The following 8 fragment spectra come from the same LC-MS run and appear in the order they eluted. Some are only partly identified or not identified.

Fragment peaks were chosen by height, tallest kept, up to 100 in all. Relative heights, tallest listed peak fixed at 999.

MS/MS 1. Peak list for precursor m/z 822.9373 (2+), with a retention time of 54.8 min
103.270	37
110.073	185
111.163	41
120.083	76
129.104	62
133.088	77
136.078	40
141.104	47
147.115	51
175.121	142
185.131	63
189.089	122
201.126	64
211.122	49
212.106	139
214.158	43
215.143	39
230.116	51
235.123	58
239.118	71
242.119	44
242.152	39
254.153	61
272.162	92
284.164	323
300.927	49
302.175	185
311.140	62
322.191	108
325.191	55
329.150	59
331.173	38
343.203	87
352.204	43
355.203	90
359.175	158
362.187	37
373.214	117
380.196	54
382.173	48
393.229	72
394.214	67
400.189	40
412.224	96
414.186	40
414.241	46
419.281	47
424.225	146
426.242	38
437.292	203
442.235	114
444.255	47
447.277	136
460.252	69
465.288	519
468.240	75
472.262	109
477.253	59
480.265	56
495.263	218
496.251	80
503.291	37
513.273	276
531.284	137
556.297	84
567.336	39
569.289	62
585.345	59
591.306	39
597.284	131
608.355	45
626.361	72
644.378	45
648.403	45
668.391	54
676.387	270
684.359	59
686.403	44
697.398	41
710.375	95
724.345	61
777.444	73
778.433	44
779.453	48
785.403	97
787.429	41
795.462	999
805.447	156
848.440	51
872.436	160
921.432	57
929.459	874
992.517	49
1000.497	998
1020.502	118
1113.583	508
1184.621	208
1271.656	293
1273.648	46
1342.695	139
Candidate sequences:
1. TSIASAIAGSTQYAFR isolated at M+1: near certain
PTMs: none; Calculated monoisotopic mass: 1642.8315 Da; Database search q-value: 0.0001
Peaks accounted for: 175.121 y1, 322.191 y2, 393.229 y3, 556.297 y4, 684.359 y5, 785.403 y6, 872.436 y7, 929.459 y8, 1000.497 y9, 1113.583 y10, 1184.621 y11, 1271.656 y12, 1342.695 y13, 189.089 b2, 302.175 b3, 373.214 b4, 531.284 b6, 284.164 b3-H2O, 355.203 b4-H2O, 442.235 b5-H2O, 513.273 b6-H2O, 626.361 b7-H2O, 697.398 b8-H2O, 503.291 a6, 185.131 int(IA), 201.126 int(SI), 212.106 int(TQ-H2O), 230.116 int(TQ), 242.152 int(IAG), 254.153 int(SIA-H2O), 272.162 int(SIA), 343.203 int(IASA), 120.083 F immonium, 136.078 Y immonium

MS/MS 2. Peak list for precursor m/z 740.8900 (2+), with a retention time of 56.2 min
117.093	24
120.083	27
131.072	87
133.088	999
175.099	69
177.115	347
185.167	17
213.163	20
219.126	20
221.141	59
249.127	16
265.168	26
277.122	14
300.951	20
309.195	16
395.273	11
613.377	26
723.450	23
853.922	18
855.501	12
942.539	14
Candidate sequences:
1. EFFNSIEPVLER isolated at M+1: likely
Peaks accounted for: 613.377 y5, 855.501 y7, 942.539 y8, 277.122 b2, 249.127 a2, 120.083 F immonium

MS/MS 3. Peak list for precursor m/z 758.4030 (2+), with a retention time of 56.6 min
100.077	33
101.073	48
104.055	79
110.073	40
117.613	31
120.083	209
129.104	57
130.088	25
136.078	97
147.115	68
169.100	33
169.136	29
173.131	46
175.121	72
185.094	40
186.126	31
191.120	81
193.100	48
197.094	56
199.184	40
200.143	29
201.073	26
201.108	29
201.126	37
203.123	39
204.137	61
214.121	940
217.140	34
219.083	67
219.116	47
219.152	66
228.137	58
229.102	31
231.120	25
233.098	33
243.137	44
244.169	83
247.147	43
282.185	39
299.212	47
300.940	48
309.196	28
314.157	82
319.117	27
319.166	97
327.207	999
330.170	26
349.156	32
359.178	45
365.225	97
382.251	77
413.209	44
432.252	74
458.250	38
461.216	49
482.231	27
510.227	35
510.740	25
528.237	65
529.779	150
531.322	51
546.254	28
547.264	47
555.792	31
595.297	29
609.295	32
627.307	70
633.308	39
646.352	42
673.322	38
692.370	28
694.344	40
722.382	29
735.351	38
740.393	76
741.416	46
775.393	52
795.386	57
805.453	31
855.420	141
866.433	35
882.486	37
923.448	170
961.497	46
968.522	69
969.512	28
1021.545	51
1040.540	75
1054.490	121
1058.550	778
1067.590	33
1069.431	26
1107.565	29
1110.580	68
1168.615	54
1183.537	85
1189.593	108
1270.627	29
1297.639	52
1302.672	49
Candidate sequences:
1. VNLMPSVEDVLN[Deamidated]GK: near certain
PTMs: deamidation on N12; Calculated monoisotopic mass: 1514.7650 Da; Error: +17.4 ppm; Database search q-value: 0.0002
Peaks accounted for: 147.115 y1, 204.137 y2, 319.166 y3, 432.252 y4, 531.322 y5, 646.352 y6, 775.393 y7, 961.497 y9, 1058.550 y10, 529.779 y10²⁺, 1189.593 y11, 595.297 y11²⁺, 1302.672 y12, 214.121 b2, 327.207 b3, 458.250 b4, 129.104 y1-H2O, 130.088 y1-NH3, 1040.540 y10-H2O, 197.094 b2-NH3, 309.196 b3-H2O, 186.126 a2, 299.212 a3, 185.094 int(PS), 200.143 int(NL-CO), 201.108 int(MP-CO), 228.137 int(NL), 229.102 int(MP), 359.178 int(NLM), 413.209 int(PSVE), 528.237 int(PSVED), 627.307 int(PSVEDV), 104.055 M immonium

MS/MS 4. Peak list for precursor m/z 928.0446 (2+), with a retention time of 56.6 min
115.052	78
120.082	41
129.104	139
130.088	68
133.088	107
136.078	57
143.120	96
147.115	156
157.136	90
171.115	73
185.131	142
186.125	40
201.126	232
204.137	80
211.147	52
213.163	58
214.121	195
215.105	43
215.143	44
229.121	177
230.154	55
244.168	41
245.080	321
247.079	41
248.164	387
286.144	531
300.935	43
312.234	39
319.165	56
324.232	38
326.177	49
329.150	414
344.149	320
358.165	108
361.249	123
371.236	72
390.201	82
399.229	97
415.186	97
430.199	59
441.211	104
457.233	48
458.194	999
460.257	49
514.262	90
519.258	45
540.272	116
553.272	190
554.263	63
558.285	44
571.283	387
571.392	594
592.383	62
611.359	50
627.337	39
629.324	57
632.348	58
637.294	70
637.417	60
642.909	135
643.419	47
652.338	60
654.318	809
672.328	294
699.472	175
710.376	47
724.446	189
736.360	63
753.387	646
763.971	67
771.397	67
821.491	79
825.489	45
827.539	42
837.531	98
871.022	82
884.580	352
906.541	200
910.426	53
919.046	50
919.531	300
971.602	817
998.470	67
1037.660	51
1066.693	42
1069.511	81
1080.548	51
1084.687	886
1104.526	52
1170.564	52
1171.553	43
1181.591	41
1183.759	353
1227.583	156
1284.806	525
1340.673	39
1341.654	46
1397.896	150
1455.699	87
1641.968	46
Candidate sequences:
1. [Carbamyl]-AVDELTVISGQKPLITK: very likely
PTMs: carbamylation on the N-terminus; Calculated monoisotopic mass: 1854.0462 Da; Error: +15.3 ppm; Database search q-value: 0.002
Peaks accounted for: 147.115 y1, 248.164 y2, 361.249 y3, 571.392 y5, 827.539 y7, 884.580 y8, 971.602 y9, 1084.687 y10, 1183.759 y11, 592.383 y11²⁺, 1284.806 y12, 642.909 y12²⁺, 1397.896 y13, 763.971 y14²⁺, 1641.968 y15, 821.491 y15²⁺, 871.022 y16²⁺, 115.052 b1, 214.121 b2, 329.150 b3, 458.194 b4, 571.283 b5, 672.328 b6, 771.397 b7, 129.104 y1-H2O, 130.088 y1-NH3, 230.154 y2-H2O, 553.272 b5-H2O, 654.318 b6-H2O, 753.387 b7-H2O, 186.125 a2, 430.199 a4, 919.046 prec-H2O²⁺, 919.531 prec-NH3²⁺, 201.126 int(TV), 211.147 int(PL), 213.163 int(VI), 215.105 int(VD), 215.143 int(LT), 245.080 int(DE), 324.232 int(PLI), 344.149 int(VDE), 358.165 int(DEL), 457.233 int(VDEL)

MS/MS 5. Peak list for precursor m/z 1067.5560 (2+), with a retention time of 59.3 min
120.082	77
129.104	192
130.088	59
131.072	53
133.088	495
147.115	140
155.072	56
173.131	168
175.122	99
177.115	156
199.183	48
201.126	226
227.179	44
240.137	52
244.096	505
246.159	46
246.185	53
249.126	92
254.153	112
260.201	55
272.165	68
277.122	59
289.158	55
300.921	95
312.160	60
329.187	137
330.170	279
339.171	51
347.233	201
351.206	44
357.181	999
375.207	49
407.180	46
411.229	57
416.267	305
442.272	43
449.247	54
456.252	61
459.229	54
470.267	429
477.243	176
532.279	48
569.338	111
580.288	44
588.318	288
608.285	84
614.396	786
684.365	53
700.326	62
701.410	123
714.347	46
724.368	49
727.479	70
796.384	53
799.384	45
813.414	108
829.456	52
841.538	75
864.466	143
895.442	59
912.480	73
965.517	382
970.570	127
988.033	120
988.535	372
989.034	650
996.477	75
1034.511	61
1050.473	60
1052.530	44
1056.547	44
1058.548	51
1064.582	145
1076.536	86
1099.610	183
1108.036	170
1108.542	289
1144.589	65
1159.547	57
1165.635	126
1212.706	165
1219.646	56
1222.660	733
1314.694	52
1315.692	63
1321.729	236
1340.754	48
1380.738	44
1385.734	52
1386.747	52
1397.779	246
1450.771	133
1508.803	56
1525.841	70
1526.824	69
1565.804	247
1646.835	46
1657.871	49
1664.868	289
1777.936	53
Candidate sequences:
1. SLEFMQ[Deamidated]GQLEENLPGLTVK: likely
2. SLEFMQGQLEENLPGLTVK isolated at M+1: long shot
Peaks accounted for (best match): 147.115 y1, 246.185 y2, 347.233 y3, 614.396 y6, 727.479 y7, 970.570 y9, 1099.610 y10, 1212.706 y11, 1340.754 y12, 1397.779 y13, 1526.824 y14, 1657.871 y15, 201.126 b2, 330.170 b3, 477.243 b4, 608.285 b5, 129.104 y1-H2O, 130.088 y1-NH3, 1380.738 y13-NH3, 1508.803 y14-H2O, 312.160 b3-H2O, 459.229 b4-H2O, 173.131 a2, 449.247 a4, 580.288 a5, 1058.548 prec-H2O²⁺, 254.153 int(GLT-H2O), 272.165 int(GLT), 339.171 int(ENL-H2O), 357.181 int(ENL), 120.082 F immonium

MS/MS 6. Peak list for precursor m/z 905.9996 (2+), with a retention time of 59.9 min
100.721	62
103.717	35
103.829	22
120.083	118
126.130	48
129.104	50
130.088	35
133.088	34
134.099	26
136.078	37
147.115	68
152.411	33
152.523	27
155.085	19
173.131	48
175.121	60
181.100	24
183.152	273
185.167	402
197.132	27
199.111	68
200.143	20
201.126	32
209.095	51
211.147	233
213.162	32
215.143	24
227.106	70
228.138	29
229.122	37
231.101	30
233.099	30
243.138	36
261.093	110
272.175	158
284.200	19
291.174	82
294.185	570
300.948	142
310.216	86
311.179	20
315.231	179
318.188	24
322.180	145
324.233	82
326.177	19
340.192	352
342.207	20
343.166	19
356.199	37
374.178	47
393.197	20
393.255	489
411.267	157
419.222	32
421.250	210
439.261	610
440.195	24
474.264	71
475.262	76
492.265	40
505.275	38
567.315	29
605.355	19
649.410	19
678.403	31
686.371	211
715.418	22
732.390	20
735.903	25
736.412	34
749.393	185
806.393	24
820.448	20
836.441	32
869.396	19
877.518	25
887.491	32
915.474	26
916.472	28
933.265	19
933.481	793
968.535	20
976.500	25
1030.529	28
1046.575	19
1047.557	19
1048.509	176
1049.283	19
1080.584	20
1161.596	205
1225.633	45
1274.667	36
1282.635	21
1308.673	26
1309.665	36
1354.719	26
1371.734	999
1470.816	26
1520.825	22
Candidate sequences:
1. EPLVPILDPSPFTQEK isolated at M+1: near certain
PTMs: none; Calculated monoisotopic mass: 1808.9560 Da; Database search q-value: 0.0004
Peaks accounted for: 147.115 y1, 749.393 y6, 933.481 y8, 1048.509 y9, 1161.596 y10, 1371.734 y12, 686.371 y12²⁺, 1470.816 y13, 735.903 y13²⁺, 227.106 b2, 340.192 b3, 439.261 b4, 877.518 b8, 129.104 y1-H2O, 130.088 y1-NH3, 915.474 y8-H2O, 1354.719 y12-NH3, 209.095 b2-H2O, 322.180 b3-H2O, 421.250 b4-H2O, 199.111 a2, 411.267 a4, 183.152 int(PL-CO), 185.167 int(LV-CO), 197.132 int(VP), 201.126 int(LD-CO), 211.147 int(PL), 213.162 int(LV), 229.122 int(LD), 310.216 int(PLV), 324.233 int(PIL), 326.177 int(LDP), 342.207 int(ILD), 120.083 F immonium, 916.472 y8-H2O iso1

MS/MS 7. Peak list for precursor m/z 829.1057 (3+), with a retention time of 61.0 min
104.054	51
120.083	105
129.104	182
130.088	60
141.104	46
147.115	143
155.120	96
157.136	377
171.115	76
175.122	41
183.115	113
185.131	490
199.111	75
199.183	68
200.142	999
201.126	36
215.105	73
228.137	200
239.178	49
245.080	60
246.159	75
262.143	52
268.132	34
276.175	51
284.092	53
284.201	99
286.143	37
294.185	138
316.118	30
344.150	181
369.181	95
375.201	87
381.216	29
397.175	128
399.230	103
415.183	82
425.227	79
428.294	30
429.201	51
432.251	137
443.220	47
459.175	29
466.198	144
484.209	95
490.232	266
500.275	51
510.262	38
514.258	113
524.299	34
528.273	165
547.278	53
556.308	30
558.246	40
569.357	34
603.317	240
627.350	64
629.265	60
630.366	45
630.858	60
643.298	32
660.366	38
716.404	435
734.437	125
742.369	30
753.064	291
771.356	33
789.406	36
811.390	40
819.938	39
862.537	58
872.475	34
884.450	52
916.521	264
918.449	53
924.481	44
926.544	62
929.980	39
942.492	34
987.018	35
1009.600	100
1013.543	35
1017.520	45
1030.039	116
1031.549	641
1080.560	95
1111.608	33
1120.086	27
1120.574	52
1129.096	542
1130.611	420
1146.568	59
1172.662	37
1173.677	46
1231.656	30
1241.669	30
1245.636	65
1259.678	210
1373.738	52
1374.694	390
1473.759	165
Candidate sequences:
1. NIPTSLDEQIKVEVEEIDGLDK isolated at M+1: likely
2. N[Deamidated]IPTSLDEQIKVEVEEIDGLDK: long shot
Peaks accounted for (best match): 147.115 y1, 262.143 y2, 432.251 y4, 547.278 y5, 660.366 y6, 789.406 y7, 918.449 y8, 1017.520 y9, 1146.568 y10, 1245.636 y11, 1373.738 y12, 929.980 y16²⁺, 1030.039 y18²⁺, 1080.560 y19²⁺, 1129.096 y20²⁺, 753.064 y20³⁺, 228.137 b2, 129.104 y1-H2O, 130.088 y1-NH3, 1120.086 y20-H2O²⁺, 1120.574 y20-NH3²⁺, 200.142 a2, 268.132 int(PTS-H2O), 286.143 int(PTS), 399.230 int(IPTS), 514.258 int(PTSLD), 643.298 int(PTSLDE)

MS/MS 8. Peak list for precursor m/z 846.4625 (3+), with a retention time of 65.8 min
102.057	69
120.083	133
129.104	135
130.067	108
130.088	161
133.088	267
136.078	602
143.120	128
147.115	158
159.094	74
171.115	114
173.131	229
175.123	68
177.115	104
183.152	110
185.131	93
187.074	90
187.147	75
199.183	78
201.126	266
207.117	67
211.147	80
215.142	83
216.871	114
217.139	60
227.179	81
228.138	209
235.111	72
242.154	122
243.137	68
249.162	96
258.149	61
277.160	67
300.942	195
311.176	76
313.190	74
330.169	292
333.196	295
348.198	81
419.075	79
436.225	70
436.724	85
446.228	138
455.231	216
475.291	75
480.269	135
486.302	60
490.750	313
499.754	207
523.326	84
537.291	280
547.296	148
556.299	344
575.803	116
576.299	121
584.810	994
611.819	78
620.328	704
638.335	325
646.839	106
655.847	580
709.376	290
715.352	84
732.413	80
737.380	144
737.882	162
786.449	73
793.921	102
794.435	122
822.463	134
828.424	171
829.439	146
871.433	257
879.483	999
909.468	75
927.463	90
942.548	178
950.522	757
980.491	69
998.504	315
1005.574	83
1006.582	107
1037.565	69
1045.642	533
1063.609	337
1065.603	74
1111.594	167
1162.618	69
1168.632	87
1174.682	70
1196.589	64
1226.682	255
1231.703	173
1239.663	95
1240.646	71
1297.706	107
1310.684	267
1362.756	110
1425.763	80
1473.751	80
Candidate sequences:
1. RPEVNETTALGAAYLAGLATGFWK isolated at M+1: near certain
PTMs: none; Calculated monoisotopic mass: 2535.3122 Da; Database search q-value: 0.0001
Peaks accounted for: 147.115 y1, 333.196 y2, 480.269 y3, 537.291 y4, 638.335 y5, 709.376 y6, 822.463 y7, 879.483 y8, 950.522 y9, 1063.609 y10, 1226.682 y11, 1297.706 y12, 1425.763 y14, 927.463 b8, 998.504 b9, 499.754 b9²⁺, 1111.594 b10, 556.299 b10²⁺, 584.810 b11²⁺, 1239.663 b12, 620.328 b12²⁺, 1310.684 b13, 655.847 b13²⁺, 1473.751 b14, 737.380 b14²⁺, 793.921 b15²⁺, 829.439 b16²⁺, 129.104 y1-H2O, 130.088 y1-NH3, 455.231 b8-H2O²⁺, 980.491 b9-H2O, 490.750 b9-H2O²⁺, 547.296 b10-H2O²⁺, 575.803 b11-H2O²⁺, 576.299 b11-NH3²⁺, 611.819 b12-NH3²⁺, 646.839 b13-H2O²⁺, 143.120 int(LG-CO), 171.115 int(LG), 185.131 int(AL), 207.117 int(AY-CO), 235.111 int(AY), 242.154 int(ALG), 249.162 int(YL-CO), 277.160 int(YL), 313.190 int(ALGA), 348.198 int(AYL), 102.057 E immonium, 120.083 F immonium, 136.078 Y immonium, 159.094 W immonium, 737.882 b14²⁺ iso1

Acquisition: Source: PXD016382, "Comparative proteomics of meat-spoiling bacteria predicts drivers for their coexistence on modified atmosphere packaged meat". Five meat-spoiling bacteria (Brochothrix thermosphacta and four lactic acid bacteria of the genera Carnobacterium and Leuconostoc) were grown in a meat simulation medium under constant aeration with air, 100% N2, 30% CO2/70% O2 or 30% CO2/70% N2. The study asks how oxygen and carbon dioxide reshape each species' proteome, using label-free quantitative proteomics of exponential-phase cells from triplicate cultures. The sample: material: bacterial cells; medium: meat simulation medium; time: exponential growth phase. Digestion of the proteins employed trypsin. Setup: Q Exactive HF-X, HCD.